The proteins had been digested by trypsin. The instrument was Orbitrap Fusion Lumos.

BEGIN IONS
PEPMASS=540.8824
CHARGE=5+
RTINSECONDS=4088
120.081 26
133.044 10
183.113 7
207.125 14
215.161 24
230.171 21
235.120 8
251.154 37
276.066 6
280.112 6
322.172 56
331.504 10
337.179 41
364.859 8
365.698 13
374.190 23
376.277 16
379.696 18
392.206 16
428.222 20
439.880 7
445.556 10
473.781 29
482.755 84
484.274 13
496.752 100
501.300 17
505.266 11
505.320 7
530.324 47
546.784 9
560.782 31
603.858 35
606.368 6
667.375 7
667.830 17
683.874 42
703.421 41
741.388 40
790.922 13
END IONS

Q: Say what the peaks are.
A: y1 +K[+229.1629] at 376.277, y2 +E at 505.320, y3 +T at 606.368, y4 +P at 703.421, y6^2+ +SR at 473.781, y7^2+ +L at 530.324, y8^2+ +F at 603.858, y9^2+ +C[+57.0215] at 683.874, y10^2+ +D at 741.388, y11^2+ +V at 790.922, b2 +[+229.1629]-RD at 501.300, b2^2+ at 251.154, b4^2+ +PC[+57.0215] at 379.696, b5^2+ +P at 428.222, b6^2+ +H at 496.752, b6^3+ at 331.504, b7^2+ +Q at 560.782, b7^3+ at 374.190, b9^2+ +VD at 667.830, b9^3+ at 445.556, b2-17 at 484.274, PH-28 internal at 207.125, PH internal at 235.120, DC[+57.0215] internal at 276.066, immonium F at 120.081, immonium C(cam) at 133.044, tag ion at 230.171

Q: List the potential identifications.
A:
  [+229.1629]-RDPC[+57.0215]PHQVDC[+57.0215]FLSRPTEK[+229.1629] (very strong)

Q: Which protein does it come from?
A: Gap junction alpha-1 protein (Gja1, P23242), residues 189 to 206.

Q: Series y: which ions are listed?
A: y1, y2, y3, y4, y6, y7, y8, y9, y10 and y11.